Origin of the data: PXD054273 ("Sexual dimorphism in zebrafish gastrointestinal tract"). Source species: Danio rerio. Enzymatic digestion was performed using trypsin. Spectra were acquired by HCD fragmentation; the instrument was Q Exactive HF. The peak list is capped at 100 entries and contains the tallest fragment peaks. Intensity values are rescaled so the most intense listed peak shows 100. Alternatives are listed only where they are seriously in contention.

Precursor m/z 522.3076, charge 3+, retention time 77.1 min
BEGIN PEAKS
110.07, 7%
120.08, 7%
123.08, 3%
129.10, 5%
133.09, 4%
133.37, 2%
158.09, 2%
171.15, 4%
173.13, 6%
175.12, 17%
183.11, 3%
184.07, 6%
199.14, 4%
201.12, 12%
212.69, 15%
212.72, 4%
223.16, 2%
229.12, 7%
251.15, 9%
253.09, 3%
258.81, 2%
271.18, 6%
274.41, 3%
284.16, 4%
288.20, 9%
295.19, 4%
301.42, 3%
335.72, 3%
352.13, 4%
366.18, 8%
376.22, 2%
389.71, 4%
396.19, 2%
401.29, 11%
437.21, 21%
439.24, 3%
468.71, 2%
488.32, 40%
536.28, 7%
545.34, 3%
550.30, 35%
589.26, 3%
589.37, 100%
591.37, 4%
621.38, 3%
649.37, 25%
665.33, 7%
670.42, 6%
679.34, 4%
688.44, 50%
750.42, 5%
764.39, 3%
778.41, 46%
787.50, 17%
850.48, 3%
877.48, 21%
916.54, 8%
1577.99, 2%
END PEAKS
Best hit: LHDAIVEVVTSLLR 99%
Calculated mass: 1563.8984 Da; Precursor error: +1.6 ppm; Intensity explained: 83%; Cleavages seen: 12 of 13; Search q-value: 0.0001; Protein: Dynamin-1-like protein (dnm1l, Q7SXN5); Protein positions: 459-472; Observed mass: 1563.901 Da
What each peak is:
mz,ion
175.12,y1
288.20,y2
401.29,y3
488.32,y4
589.37,y5
295.19,y5(2+)
688.44,y6
787.50,y7
916.54,y8
251.15,b2
366.18,b3
437.21,b4
550.30,b5
649.37,b6
778.41,b7
389.71,b7(2+)
877.48,b8
439.24,b8(2+)
158.09,y1-NH3
271.18,y2-NH3
670.42,y6-H2O
335.72,y6-H2O(2+)
591.37,y11-H2O(2+)
223.16,a2
750.42,a7
171.15,int(VV-CO)
173.13,int(VT-CO)
183.11,int(VT-H2O)
199.14,int(VV)
201.12,int(VT)
229.12,int(VE)
253.09,int(HD)
110.07,imm. H